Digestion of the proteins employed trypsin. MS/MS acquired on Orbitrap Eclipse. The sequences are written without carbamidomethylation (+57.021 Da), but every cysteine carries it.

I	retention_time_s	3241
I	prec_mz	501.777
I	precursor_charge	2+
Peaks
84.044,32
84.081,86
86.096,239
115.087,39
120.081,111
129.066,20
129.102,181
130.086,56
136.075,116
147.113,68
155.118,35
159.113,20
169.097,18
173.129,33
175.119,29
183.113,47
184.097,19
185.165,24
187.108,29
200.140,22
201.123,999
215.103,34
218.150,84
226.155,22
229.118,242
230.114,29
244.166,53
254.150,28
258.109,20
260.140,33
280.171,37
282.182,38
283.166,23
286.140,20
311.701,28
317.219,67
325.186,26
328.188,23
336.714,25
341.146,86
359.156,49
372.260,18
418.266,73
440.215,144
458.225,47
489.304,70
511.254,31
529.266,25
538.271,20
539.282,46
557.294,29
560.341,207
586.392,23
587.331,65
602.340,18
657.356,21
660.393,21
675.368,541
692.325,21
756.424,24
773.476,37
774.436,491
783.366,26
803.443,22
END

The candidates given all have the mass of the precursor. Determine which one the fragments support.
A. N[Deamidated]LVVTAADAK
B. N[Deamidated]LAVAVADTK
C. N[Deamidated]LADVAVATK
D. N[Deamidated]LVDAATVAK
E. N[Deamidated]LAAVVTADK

Candidate D, N[Deamidated]LVDAATVAK. b and y ions matched: 6 for A, 3 for B, 5 for C, 10 for D and 3 for E.

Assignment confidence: confident
Matched peaks:
ion	m/z
a(2)	201.123
y(7)	675.368
y(8)	774.436
b(2)	229.118
Imm-L/I	86.096
y(6)	560.341
y(1)-H2O	129.102
Imm-K-NH3	84.081
y(2)	218.150
y(4)	418.266
y(5)	489.304
y(1)	147.113
y(3)	317.219
y(1)-NH3	130.086
DAAT internal	359.156
VD internal	215.103
VD-CO internal	187.108
y(8)-H2O	756.424
b(3)	328.188
y(2)-H2O	200.140
y(7)-H2O	657.356
VDA internal	286.140
DAA internal	258.109